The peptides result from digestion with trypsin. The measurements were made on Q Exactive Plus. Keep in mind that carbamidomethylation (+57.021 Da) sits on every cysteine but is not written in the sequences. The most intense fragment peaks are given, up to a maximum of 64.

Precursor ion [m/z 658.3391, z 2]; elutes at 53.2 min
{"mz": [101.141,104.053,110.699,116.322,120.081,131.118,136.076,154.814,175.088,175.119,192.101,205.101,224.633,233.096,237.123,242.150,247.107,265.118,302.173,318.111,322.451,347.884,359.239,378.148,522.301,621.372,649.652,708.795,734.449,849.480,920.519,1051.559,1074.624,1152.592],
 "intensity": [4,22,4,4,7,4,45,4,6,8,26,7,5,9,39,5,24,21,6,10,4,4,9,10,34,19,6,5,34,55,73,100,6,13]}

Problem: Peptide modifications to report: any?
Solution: No, there is none to report.

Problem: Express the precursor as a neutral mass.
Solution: 1314.664 Da = 2 × (m/z − 1.00728).

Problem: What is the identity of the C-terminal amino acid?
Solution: It is arginine (R).

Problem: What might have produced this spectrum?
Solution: YTMADLVYALR
How sure: very strong, 99%

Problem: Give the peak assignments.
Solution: y1 at 175.119 | y3 at 359.239 | y4 at 522.301 | y5 at 621.372 | y6 at 734.449 | y7 at 849.480 | y8 at 920.519 | y9 at 1051.559 | y10 at 1152.592 | b2 at 265.118 | b2-H2O at 247.107 | b3-H2O at 378.148 | a2 at 237.123 | int(TM-CO) at 205.101 | int(TM) at 233.096 | int(MAD) at 318.111 | M immonium at 104.053 | Y immonium at 136.076